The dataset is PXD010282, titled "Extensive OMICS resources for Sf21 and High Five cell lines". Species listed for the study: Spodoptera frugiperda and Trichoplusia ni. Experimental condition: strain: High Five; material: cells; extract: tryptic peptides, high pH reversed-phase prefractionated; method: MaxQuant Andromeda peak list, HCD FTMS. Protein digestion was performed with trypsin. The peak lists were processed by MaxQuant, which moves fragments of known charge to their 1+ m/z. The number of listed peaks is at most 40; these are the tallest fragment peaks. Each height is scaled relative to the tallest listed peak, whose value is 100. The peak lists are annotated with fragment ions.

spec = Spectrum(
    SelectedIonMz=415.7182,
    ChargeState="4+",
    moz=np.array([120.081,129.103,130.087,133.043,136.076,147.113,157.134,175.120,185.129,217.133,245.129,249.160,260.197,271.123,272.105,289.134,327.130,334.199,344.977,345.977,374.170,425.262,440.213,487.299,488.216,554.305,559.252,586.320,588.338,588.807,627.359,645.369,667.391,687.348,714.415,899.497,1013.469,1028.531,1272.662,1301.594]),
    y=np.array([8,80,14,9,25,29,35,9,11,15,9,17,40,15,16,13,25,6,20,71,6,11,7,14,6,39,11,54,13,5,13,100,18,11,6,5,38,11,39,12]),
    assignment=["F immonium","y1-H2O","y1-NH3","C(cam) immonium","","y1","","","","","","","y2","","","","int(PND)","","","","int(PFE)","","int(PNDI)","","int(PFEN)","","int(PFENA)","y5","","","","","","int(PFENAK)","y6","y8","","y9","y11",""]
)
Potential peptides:
- VC[+57.0215]KPFENAKPNDIK 99%
PTMs: carbamidomethylation on C2
Formula: C73H118N20O22S
Theoretical neutral mass: 1658.8450 Da
Explained intensity: 41%
Cleavages seen: 7 of 13
Protein match: Serine protease K12H4.7 (LOC113496074, A0A7E5VRR0)
Species: Trichoplusia ni
Stretches of unproven order: V1-K3, P4-F5, N7-A8, P10-D12